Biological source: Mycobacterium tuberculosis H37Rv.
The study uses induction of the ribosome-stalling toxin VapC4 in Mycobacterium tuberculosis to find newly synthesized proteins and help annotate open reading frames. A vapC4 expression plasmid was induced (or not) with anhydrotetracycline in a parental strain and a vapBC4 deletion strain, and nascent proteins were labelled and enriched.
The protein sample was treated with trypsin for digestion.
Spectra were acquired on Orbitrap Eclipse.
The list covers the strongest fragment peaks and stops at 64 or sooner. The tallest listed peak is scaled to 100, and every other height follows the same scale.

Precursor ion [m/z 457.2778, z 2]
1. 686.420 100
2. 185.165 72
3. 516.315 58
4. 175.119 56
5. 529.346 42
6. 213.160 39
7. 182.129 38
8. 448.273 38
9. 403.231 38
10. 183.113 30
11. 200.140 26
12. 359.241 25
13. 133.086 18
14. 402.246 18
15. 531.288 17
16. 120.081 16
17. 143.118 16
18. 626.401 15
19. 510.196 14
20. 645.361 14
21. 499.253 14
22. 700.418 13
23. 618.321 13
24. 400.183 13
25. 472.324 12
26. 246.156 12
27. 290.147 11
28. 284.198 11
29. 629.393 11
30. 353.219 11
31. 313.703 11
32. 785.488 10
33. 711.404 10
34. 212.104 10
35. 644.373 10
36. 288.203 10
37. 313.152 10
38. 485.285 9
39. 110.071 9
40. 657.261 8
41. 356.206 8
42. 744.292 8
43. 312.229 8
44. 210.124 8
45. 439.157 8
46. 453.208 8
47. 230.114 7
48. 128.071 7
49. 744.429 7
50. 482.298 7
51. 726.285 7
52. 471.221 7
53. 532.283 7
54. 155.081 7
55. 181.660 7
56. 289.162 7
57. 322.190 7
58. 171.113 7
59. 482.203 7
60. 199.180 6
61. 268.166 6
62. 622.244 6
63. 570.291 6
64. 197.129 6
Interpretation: QVGLLLDR - 0.99
Modifications: none | Chemical formula: C40H72N12O12 | Calculated monoisotopic mass: 912.5393 Da | Bonds covered: 7 of 7 | Protein match: Conserved protein (Rv0201c, O53652) | Residues: 105-112 | Protein's organism: Mycobacterium tuberculosis | Precursor neutral mass: 912.541 Da
Assignments:
- 175.119: y1
- 290.147: y2
- 403.231: y3
- 516.315: y4
- 629.393: y5
- 686.420: y6
- 785.488: y7
- 210.124: b2-H2O
- 200.140: a2
- 448.273: precursor-H2O++
- 284.198: int GLL